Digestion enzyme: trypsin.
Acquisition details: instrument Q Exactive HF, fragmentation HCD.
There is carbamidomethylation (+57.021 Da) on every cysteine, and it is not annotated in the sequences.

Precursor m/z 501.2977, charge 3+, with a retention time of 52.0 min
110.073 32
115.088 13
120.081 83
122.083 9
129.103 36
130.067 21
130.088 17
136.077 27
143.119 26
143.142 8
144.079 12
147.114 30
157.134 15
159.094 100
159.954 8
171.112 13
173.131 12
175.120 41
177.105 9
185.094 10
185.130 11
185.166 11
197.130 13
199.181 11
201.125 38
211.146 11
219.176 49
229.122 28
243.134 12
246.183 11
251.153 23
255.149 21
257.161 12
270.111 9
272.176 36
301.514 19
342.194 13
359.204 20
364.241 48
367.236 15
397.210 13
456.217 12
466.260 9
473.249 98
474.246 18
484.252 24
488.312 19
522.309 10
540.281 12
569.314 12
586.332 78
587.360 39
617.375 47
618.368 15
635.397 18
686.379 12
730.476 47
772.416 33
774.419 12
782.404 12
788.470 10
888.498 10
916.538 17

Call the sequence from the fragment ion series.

Neutral precursor mass: 1500.871 Da, from m/z 501.2977 at charge 3+.

The y ions, taken from the C-terminus, build up from water plus a proton (19.018):
y1 175.120: +156.102 = R
y2 272.176: +97.056 = P
y3 359.204: +87.028 = S
y4 473.249: +114.045 = N
y5 586.332: +113.083 = L/I
y6 772.416: +186.084 = W
The whole peptide (MH+) lies 729.46 above the last y ion, matching an unassigned stretch

b series from the N-terminal end, starting value H+ (1.007):
b2 251.153: +250.146 = possibly H + L/I (order not shown)
b3 364.241: +113.088 = L/I
b? 617.375: +253.134 = possibly P + R (order not shown)
b? 916.538: +299.163 = possibly L/I + W (order not shown)

Given the precursor mass, the b ion at 617.375 and the y ion at 772.416 break bonds that are 113.09 apart: L/I

The steps fix <gap 250.146>L<gap 253.134>LWLNSPR, where a mass stands for residues that they leave open. I and L are not distinguished.

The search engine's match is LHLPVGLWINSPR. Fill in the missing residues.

Gap 250.146 -> LH (250.143)
Gap 253.134 -> PVG (253.143)
The whole peptide comes to 1500.857 Da, against 1500.871 measured.

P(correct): 99%
Matched peaks: immonium H = 110.07; int. GL-CO = 143.12; immonium W = 159.09; int. GL = 171.11; y1+ = 175.12; int. SP = 185.09; int. PV = 197.13; int. LP = 211.15; b2+ = 251.15; y2-NH3+ = 255.15; y2+ = 272.18; y3+ = 359.20; b3+ = 364.24; int. LPVG = 367.24; y4-NH3+ = 456.22; y4+ = 473.25; y5-NH3+ = 569.31; y5+ = 586.33; b6+ = 617.38; y12-NH3++ = 686.38; y6+ = 772.42; b8+ = 916.54